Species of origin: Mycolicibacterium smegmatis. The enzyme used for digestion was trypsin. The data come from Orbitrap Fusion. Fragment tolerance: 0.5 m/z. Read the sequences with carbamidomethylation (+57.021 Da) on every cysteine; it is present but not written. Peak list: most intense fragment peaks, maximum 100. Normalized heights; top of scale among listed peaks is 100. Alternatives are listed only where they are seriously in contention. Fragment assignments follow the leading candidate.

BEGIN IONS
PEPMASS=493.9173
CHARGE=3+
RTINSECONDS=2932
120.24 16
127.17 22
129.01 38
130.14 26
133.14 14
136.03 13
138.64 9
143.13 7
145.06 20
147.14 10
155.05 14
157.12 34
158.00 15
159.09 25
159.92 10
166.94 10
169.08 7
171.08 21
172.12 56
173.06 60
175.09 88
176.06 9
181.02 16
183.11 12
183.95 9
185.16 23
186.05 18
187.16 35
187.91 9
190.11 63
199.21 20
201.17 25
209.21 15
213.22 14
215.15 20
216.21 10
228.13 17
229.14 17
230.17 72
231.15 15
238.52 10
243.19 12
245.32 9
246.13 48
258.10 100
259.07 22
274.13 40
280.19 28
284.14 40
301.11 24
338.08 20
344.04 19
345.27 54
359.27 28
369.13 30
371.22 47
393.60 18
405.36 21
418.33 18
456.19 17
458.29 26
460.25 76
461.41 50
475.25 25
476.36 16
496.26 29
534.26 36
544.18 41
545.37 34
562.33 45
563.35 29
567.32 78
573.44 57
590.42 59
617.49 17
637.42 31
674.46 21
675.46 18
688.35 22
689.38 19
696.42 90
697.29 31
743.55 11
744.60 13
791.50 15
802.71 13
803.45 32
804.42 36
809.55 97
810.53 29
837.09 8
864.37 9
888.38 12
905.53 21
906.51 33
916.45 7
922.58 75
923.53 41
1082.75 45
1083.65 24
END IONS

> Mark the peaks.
[(175.09, "y1 +R"), (246.13, "y2 +A"), (359.27, "y3 +L"), (496.26, "y4 +H"), (567.32, "y5 +A"), (696.42, "y6 +E"), (809.55, "y7 +L"), (405.36, "y7++"), (922.58, "y8 +L"), (590.42, "y10++ +PC"), (173.06, "b2 +DG"), (301.11, "b3 +Q"), (157.12, "y1-H2O"), (228.13, "y2-H2O"), (155.05, "b2-H2O"), (145.06, "a2"), (284.14, "b3-NH3 or y5++"), (697.29, "y6 13C"), (810.53, "y7 13C"), (923.53, "y8 13C")]

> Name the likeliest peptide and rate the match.
DGQPCLLEAHLAR
Match confidence: almost certain, 99%

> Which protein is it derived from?
Aminotransferase class IV (dat, I7GEU9), residues 38 to 50.

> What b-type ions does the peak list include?
b2 and b3.

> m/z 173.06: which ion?
The signal at m/z 173.06 corresponds to b2, namely the first 2 residues (DG), charge 1+.

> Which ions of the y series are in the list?
y1, y2, y3, y4, y5, y6, y7, y8 and y10.